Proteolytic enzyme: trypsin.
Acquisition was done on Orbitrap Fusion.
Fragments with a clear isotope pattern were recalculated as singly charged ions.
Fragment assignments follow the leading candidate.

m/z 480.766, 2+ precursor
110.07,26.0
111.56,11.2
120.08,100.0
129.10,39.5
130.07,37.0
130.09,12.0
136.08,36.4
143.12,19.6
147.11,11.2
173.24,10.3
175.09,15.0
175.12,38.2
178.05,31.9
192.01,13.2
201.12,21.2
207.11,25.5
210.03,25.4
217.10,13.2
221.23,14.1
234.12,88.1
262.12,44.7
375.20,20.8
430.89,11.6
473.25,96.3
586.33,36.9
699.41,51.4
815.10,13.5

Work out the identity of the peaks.
175.12 → y1 +R
473.25 → y5
586.33 → y6 +L
699.41 → y7 +I
262.12 → b2 +NF
375.20 → b3 +I
234.12 → a2
120.08 → F immonium

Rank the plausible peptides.
NFILPGGSR
Confidence: fairly high

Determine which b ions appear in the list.
b2 and b3.

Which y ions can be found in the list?
y1, y5, y6 and y7.

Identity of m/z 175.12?
The ion at m/z 175.12 is y1, corresponding to the last residue (R), charge 1+.